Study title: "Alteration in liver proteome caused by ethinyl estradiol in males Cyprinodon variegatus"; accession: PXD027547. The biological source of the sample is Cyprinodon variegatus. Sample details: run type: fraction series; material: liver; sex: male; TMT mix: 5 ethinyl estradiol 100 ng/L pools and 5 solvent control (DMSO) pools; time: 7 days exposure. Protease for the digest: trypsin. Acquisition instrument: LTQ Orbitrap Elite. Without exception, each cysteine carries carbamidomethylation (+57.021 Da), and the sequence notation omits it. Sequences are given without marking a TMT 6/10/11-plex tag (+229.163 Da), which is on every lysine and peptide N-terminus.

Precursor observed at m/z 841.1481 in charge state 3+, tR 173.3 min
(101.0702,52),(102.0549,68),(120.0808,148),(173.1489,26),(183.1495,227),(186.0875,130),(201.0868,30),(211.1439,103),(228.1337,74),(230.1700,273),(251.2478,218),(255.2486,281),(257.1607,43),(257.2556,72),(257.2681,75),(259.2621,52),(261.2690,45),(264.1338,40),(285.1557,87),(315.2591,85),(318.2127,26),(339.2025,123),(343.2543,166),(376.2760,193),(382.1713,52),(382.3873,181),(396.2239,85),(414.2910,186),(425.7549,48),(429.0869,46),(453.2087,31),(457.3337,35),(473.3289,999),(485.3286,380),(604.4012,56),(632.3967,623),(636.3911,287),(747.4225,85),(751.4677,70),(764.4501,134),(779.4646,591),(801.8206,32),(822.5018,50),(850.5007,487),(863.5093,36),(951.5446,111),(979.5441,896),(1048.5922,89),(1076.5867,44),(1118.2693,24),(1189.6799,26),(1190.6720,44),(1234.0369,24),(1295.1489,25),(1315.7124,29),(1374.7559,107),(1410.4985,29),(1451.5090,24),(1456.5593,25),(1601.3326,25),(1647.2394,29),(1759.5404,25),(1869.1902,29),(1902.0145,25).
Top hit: IAAFFAEPIQGVGGAVQYPK, 0.99
PTMs: only the fixed ones; Elemental formula: C114[13C]8H187N25[15N]2O30; Calculated mass: 2520.4146 Da; Backbone bonds with an ion: 14 of 19; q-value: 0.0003; Neutral mass: 2520.422 Da
Annotated peaks: 473.3289 = y2+, 979.5441 = b7+, 632.3967 = b4+, 779.4646 = b5+, 850.5007 = b6+, 485.3286 = b3+, 636.3911 = y3+, 230.1700 = cleaved tag, 183.1495 = internal PI-CO, 376.2760 = y1+, 414.2910 = b2+, 343.2543 = b1+, 120.0808 = immonium F, 764.4501 = y4+, 186.0875 = internal QG, 339.2025 = internal PIQ, 951.5446 = a7+, 1374.7559 = b11+, 211.1439 = internal PI, 1048.5922 = y8+, 285.1557 = internal QGV, 315.2591 = a1+, 396.2239 = internal PIQG, 747.4225 = y4-NH3+, 228.1337 = internal VQ, 751.4677 = a5+, 102.0549 = immonium E, 604.4012 = a4+, 101.0702 = immonium Q, 822.5018 = a6+, 457.3337 = a3+, 201.0868 = internal AE, 1315.7124 = y11-NH3+, 1189.6799 = b9+